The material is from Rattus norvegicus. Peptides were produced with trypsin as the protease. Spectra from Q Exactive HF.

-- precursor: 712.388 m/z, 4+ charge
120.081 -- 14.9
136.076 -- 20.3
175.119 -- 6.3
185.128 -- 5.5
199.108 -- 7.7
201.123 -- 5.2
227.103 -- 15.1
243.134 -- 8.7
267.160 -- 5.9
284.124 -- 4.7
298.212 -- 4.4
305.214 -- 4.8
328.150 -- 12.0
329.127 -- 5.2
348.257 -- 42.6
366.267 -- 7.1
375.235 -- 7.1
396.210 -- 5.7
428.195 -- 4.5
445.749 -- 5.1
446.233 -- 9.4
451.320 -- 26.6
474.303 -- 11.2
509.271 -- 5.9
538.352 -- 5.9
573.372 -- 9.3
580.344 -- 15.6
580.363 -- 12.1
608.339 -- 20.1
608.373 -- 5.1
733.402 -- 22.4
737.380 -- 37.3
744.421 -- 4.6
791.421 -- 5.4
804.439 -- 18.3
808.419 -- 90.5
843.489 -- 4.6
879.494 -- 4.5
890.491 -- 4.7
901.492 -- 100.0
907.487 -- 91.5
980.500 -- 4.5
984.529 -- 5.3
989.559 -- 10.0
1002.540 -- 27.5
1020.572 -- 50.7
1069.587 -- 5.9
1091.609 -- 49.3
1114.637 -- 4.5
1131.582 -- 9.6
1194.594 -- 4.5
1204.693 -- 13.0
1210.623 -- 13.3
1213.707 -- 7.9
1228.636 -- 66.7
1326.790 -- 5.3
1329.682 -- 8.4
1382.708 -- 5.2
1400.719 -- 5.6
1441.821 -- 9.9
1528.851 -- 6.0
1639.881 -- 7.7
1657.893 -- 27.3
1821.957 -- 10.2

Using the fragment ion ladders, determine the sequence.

Converting the precursor at m/z 712.388 (4+) to neutral mass gives 2845.523 Da.

The y ions, taken from the C-terminus, build up from water plus a proton (19.018):
y1 175.119: +156.101 = R
y3 375.235: +200.116 = a gap, perhaps L/I + S, or T + V
y4 474.303: +99.068 = V
y5 573.372: +99.069 = V
y6 733.402: +160.030 = C(+57.02)
y7 804.439: +71.037 = A
y8 901.492: +97.053 = P
y9 1002.540: +101.048 = T
y10 1131.582: +129.042 = E
y11 1228.636: +97.054 = P
y12 1329.682: +101.046 = T
y13 1400.719: +71.037 = A
From the last y ion up to MH+: 1445.81 = a gap, left open

b series, read from the N-terminus, starting from a proton (1.007):
b2 509.271: +508.264 = a gap, perhaps G + M(+15.99), after taking off the terminal +304.21
b3 608.339: +99.068 = V
b4 737.380: +129.041 = E
b5 808.419: +71.039 = A
b6 907.487: +99.068 = V
b7 1020.572: +113.085 = L/I
b8 1091.609: +71.037 = A
b9 1204.693: +113.084 = L/I

The complement of y 1400.719 lies 242.13 from b 1204.693: a gap, perhaps E + L/I

From these steps alone: (508.264 Da)VEAVLAL(242.13 Da)ATPETPAC(+57.02)VV(200.116 Da)R. Leu and Ile weigh the same, so both are written L.

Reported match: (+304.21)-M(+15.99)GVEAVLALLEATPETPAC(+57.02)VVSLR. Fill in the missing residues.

508.264: (+304.21)-M(+15.99)G, 508.264 by calculation
242.13: LE, 242.127 by calculation
200.116: SL, 200.116 by calculation
The peptide's calculated mass is 2845.525 Da.

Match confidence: 99%
Labelled peaks: 901.492 [y8]; 907.487 [b6]; 808.419 [b5]; 1228.636 [y11]; 1020.572 [b7]; 1091.609 [b8]; 737.380 [b4]; 1002.540 [y9]; 733.402 [y6]; 608.339 [b3]; 804.439 [y7]; 580.344 [a3]; 227.103 [internal PE]; 1210.623 [y11-H2O]; 1204.693 [b9]; 328.150 [internal TPE]; 474.303 [y4]; 1131.582 [y10]; 573.372 [y5]; 243.134 [internal LE]; 1329.682 [y12]; 199.108 [internal TP]; 375.235 [y3]; 175.119 [y1]; 509.271 [b2]; 1400.719 [y13]; 185.128 [internal LA]; 984.529 [y9-H2O]; 1382.708 [y13-H2O]; 329.127 [internal PAC(+57.02)]; 201.123 [internal SL]; 305.214 [intact tag]; 843.489 [b6-CH4SO]; 744.421 [b5-CH4SO]; 879.494 [a6]; 428.195 [internal PAC(+57.02)V]; 298.212 [internal LAL]